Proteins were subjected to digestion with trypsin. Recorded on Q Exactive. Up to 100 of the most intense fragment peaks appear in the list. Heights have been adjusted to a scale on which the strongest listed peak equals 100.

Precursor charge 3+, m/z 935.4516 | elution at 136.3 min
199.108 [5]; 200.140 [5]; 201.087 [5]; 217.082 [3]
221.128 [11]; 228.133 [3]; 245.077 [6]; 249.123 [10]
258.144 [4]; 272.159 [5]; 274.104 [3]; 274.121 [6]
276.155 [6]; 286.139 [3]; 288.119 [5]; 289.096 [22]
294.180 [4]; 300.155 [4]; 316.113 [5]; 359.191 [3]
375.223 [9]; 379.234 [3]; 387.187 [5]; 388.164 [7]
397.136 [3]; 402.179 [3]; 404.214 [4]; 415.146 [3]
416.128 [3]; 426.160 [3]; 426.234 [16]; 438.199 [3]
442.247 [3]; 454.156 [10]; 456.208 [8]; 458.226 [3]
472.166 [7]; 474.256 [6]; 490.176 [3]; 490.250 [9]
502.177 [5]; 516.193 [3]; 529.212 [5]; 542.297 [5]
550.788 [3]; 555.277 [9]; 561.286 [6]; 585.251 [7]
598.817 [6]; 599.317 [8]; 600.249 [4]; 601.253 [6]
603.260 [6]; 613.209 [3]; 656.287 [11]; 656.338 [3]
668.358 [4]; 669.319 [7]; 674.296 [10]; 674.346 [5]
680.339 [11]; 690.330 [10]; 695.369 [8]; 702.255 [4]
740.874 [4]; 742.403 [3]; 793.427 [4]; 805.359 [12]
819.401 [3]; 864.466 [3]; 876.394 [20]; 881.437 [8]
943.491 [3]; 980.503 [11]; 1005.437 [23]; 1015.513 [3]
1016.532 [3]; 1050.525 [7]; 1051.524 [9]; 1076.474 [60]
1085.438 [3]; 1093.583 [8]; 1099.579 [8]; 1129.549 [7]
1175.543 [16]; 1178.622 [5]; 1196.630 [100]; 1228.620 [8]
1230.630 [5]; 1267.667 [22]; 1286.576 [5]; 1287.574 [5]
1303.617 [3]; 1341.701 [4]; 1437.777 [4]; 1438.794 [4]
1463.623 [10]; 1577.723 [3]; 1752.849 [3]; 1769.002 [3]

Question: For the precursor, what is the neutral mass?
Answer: The value is 2803.333 Da, the product of (m/z − 1.00728) and 3.

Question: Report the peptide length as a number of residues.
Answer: Residues: 26.

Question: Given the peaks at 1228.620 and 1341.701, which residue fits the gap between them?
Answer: A residue mass of 113.084, that of leucine or isoleucine (L/I), matches the observed gap of 113.081.

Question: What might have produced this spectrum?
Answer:
* TFPTINPATGEVIC(+57.02)QVAEADEADVEK - near certain, 99%

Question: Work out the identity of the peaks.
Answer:
276.16: y_2
375.22: y_3
490.25: y_4
561.29: y_5
690.33: y_6
805.36: y_7
876.39: y_8
1005.44: y_9
1076.47: y_10
1175.54: y_11
1463.62: y_13
249.12: b_2
674.35: b_6
943.49: b_9
1129.55: b_11
1228.62: b_12
1341.70: b_13
258.14: y_2-H2O
1286.58: y_12-NH3
542.30: b_5-H2O
656.34: b_6-H2O
221.13: a_2
286.14: int(GEV)
288.12: int(TGE)
300.16: int(VAE)
316.11: int(EAD)
387.19: int(TGEV)
388.16: int(C(+57.02)QV)
402.18: int(IC(+57.02)Q)
426.23: int(PTIN)
456.21: int(PATGE)
555.28: int(PATGEV)
1287.57: y_12-NH3 13C

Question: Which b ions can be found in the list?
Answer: b2, b6, b9, b11, b12 and b13.

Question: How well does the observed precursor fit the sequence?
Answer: m/z (calc) = 935.4480; error = +3.8 ppm.

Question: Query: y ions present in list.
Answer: y2, y3, y4, y5, y6, y7, y8, y9, y10, y11 and y13.